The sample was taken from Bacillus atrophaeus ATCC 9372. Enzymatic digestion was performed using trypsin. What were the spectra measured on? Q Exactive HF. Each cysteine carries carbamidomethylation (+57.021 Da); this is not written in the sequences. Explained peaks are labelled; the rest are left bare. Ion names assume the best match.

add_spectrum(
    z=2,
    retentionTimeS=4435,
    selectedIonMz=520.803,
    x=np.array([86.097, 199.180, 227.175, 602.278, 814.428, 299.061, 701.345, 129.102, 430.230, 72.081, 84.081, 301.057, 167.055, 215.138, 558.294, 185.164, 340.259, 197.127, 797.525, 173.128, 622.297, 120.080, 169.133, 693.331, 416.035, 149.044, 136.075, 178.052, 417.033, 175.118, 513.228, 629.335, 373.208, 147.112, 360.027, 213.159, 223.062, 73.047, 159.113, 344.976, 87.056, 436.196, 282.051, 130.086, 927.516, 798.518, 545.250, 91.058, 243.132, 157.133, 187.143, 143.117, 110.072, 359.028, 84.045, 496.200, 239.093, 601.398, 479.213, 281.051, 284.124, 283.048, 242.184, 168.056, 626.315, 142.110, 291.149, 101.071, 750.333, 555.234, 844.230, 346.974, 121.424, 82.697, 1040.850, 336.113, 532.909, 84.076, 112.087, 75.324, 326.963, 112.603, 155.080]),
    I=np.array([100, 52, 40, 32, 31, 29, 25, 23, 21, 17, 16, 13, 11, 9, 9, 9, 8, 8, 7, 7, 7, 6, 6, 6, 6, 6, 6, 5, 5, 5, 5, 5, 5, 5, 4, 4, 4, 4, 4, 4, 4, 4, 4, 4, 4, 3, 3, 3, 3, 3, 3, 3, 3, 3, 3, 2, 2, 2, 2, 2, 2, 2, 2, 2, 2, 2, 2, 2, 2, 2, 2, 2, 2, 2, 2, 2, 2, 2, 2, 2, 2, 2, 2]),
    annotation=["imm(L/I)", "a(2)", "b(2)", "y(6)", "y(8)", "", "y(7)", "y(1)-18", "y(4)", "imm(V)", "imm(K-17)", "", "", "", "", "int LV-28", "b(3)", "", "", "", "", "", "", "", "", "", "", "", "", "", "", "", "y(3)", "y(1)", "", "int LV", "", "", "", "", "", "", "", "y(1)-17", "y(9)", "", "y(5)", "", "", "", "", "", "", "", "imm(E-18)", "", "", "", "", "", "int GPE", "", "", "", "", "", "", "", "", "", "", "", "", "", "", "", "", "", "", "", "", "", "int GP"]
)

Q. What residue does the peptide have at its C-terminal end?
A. Lysine, written K.

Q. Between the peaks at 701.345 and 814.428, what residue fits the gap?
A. The gap amounts to 113.083; the matching residue is leucine or isoleucine (L/I) at residue mass 113.084.

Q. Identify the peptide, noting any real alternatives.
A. LLLVGDGPEK
Estimated probability: 99%

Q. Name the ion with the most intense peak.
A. The m/z 86.097 peak is imm(L/I), meaning the immonium ion of leucine or isoleucine.

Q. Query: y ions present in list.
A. y1, y3, y4, y5, y6, y7, y8 and y9.